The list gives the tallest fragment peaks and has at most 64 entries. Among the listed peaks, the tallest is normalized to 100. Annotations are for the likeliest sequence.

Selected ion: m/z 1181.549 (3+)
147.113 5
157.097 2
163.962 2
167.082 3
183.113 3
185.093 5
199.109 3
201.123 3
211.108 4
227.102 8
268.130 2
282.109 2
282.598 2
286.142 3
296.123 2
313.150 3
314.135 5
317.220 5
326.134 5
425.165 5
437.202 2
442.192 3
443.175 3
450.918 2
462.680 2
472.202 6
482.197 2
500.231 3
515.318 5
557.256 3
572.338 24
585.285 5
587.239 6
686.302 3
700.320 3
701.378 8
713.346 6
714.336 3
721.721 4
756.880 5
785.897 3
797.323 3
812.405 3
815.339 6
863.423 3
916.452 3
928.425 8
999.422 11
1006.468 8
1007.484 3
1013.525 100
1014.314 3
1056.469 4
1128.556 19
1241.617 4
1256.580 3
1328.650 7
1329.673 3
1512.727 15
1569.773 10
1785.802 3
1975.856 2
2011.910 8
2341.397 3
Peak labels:
ion	m/z
y10	1013.525
y6	572.338
y11	1128.556
y15	1512.727
y16	1569.773
y20²⁺	1006.468
y7	701.378
b9	928.425
y20	2011.910
int PE	227.102
y13	1328.650
b8	815.339
int PSTGE	472.202
int PES	314.135
y15²⁺	756.880
b3-H2O	326.134
y1	147.113
int PSTGEL	585.285
y3	317.220
y5	515.318
int PS	185.093
b10	1056.469
y12	1241.617
b2-H2O	211.108
a2	201.123
b12	1256.580
y8-NH3	812.405
int PSQE	442.192
int PESE	443.175
int PSQ	313.150
int PSSLD	500.231
b7	686.302
int PS-H2O	167.082
b8-H2O	797.323
int PT	199.109
int PS-CO	157.097
int PES-H2O	296.123
Putative peptide: EVDPSTGELQSLQM[Oxidation]PESEGPSSLDPSQEGPTGLK (secure, 99%)
Modifications: oxidation on M14; Formula: C147H236N38O61S; Bonds covered: 17 of 33

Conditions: Derived from Homo sapiens. Sample details: material: cells; extract: streptavidin pull-down of biotinylated proteins. Proteolysis: trypsin. The mass spectrometer used for acquisition was Q Exactive HF. The peak lists were processed by MaxQuant, which moves fragments of known charge to their 1+ m/z.